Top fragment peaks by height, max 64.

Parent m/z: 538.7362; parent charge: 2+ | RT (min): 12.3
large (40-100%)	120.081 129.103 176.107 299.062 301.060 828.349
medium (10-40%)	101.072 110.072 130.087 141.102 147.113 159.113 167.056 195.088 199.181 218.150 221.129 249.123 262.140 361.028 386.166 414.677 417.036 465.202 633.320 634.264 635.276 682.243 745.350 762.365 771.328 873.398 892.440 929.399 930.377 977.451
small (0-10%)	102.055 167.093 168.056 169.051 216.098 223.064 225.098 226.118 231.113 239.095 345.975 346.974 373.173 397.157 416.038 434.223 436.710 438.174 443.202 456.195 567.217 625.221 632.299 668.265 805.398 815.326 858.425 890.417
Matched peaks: 147.113 y1 +K; 262.140 y2 +D; 634.264 y5 +NEE; 771.328 y6 +H; 386.166 y6++; 828.349 y7 +G; 414.677 y7++; 929.399 y8 +T; 465.202 y8++; 249.123 b2 +FT; 443.202 b4 +GH; 815.326 b7 +NEE; 129.103 y1-H2O; 130.087 y1-NH3; 373.173 y3-H2O; 456.195 y8-H2O++; 231.113 b2-H2O; 221.129 a2; 167.093 int(GH-CO); 195.088 int(GH); 438.174 int(GHNE); 102.055 imm. E; 110.072 imm. H; 120.081 imm. F
Best hit: FTGHNEEDK [99%]
Mods: none
Elemental formula: C45H65N13O18
Calculated monoisotopic mass: 1075.4571 Da
Matched intensity: 49%
Bonds covered: 6 of 8
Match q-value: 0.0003
Measured neutral mass: 1075.458 Da
Order not shown by the fragments: N5-E7

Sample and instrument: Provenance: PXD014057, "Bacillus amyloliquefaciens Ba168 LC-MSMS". Sample from Bacillus amyloliquefaciens. Culture supernatant proteins precipitated with ammonium sulfate, FASP digestion with trypsin, C18 desalting; nanoLC-MS/MS on C18 (60 min gradient) with Q Exactive, positive mode, data-dependent top10 HCD. Proteins were cut into peptides with trypsin. The instrument used was Q Exactive.